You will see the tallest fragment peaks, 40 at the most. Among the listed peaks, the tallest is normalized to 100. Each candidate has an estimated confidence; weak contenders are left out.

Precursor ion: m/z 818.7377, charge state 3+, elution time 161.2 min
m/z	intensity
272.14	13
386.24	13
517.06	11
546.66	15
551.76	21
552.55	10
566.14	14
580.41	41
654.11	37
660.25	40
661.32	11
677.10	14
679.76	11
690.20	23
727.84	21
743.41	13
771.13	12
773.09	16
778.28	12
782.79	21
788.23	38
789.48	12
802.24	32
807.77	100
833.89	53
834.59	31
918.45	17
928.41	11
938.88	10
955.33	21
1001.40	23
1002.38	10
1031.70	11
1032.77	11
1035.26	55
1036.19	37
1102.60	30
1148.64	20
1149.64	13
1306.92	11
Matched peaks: 272.14 y2+, 386.24 y3+, 551.76 b8++, 580.41 b9++, 654.11 b10++, 660.25 y5+, 661.32 y5+ M+1, 677.10 y11++, 690.20 b4+, 727.84 b11++, 788.23 y6+, 833.89 b13++, 834.59 y14++, 918.45 b6+, 955.33 b15++, 1001.40 y8+, 1002.38 y8+ M+1, 1035.26 b16++, 1102.60 b8+, 1148.64 y9+, 1149.64 y9+ M+1
Peptide call: (tmt)-LTDMPMLAGFFNVQNC(cam)NPR
How sure: 99%
Runners-up: -
Mods: a TMT 6/10/11-plex tag on the N-terminus and carbamidomethylation on C16
Calculated monoisotopic mass: 2453.1857 Da
Matched intensity: 60%
Cleavages seen: 12 of 18
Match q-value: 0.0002
Protein match: Uncharacterized protein (PAPYR_10539, A0ABQ8U5Q3)
Position in protein: 298-316
Observed mass: 2453.191 Da

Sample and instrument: Taxon: Paratrimastix pyriformis. Conditions of this sample: material: cells; tmt channels: differential centrifugation subcellular fractions (LOPIT). Cleaved with trypsin. Instrument = Orbitrap Fusion; fragmentation = CID. Fragment m/z values are accurate only to about 0.5.